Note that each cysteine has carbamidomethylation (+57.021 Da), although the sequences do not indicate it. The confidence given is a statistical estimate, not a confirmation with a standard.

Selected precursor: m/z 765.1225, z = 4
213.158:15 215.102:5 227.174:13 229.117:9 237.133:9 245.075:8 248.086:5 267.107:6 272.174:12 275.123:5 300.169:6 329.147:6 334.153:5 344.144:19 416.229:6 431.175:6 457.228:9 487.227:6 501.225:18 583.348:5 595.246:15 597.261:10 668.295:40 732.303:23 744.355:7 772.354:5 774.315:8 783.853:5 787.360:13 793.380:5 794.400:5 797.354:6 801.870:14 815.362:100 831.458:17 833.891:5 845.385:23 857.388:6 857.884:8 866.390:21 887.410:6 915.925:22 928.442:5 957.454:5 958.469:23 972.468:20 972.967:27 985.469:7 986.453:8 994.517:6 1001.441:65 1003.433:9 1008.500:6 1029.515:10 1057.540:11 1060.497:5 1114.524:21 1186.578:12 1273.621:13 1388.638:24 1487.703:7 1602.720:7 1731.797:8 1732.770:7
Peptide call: VHGSSEAFWILVEDVDSEVILHHEYF, confident
Modified residues: none
Chemical formula: C142H201N33O43
Calculated mass: 3056.4556 Da
Precursor error: +1.7 ppm
From protein: U5 small nuclear ribonucleoprotein 200 kDa helicase (SNRNP200, O75643)
Residues: 1214-1239
Taxon: Homo sapiens
Precursor neutral mass: 3056.461 Da
Fragment assignments: 329.15 [y2], 595.25 [y4], 732.30 [y5], 845.39 [y6], 958.47 [y7], 1057.54 [y8], 1186.58 [y9], 1273.62 [y10], 1388.64 [y11], 1487.70 [y12], 744.36 [y12++], 1602.72 [y13], 801.87 [y13++], 866.39 [y14++], 915.93 [y15++], 972.47 [y16++], 237.13 [b2], 597.26 [b6], 668.30 [b7], 815.36 [b8], 1001.44 [b9], 501.23 [b9++], 1114.52 [b10], 857.39 [y14-H2O++], 797.35 [b8-H2O], 213.16 [LV internal], 215.10 [DV internal], 227.17 [IL internal], 229.12 [VE internal], 245.08 [ED internal], 267.11 [HE internal], 272.17 [WI-CO internal], 275.12 [HH internal], 300.17 [WI internal], 334.15 [FW internal], 344.14 [VED internal], 431.18 [VDSE internal], 457.23 [LVED internal], 857.88 [y14-H2O++ iso1], 972.97 [y16++ iso1]

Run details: The sample was sourced from Homo sapiens. Steady-state SILAC comparison of autophagy-deficient (Atg5 knockout) and wild-type primary human fibroblasts. Heavy-labeled wild-type cells with vector were mixed 1:1 with unlabeled Atg5-/- cells from quiescent cultures, then fractionated and analyzed by LC-MS/MS. Experimental condition: run type: fraction series; material: primary fibroblasts, quiescent; genotype: mixed 1:1: Atg5 knockout and wild type with vector; method: SILAC 13C6 Arg/Lys heavy (wild type) vs light (Atg5-/-), high-pH fractionation, Q Exactive; silac mix: heavy wild type plus vector, light Atg5-/-; fraction: fraction 5. Fragmentation: HCD.